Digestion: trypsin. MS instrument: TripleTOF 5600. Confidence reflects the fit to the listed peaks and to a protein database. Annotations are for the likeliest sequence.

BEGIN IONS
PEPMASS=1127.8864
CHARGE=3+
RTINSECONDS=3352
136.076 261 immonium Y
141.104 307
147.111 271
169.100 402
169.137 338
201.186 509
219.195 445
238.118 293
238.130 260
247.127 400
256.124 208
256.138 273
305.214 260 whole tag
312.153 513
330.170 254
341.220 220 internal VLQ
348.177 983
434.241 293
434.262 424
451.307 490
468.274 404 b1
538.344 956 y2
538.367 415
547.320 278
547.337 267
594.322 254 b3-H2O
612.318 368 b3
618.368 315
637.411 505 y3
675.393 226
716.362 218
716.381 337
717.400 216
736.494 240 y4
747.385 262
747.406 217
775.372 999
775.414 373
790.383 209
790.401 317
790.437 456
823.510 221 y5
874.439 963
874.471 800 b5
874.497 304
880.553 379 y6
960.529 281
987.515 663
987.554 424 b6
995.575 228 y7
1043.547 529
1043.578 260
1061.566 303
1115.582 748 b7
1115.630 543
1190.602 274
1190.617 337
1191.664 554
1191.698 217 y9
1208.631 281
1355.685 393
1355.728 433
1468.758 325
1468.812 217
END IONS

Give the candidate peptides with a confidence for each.
[iTRAQ8plex]-YGSYVLQFADDFTYTDPVDGSVVSK[iTRAQ8plex]
Confidence: 0.99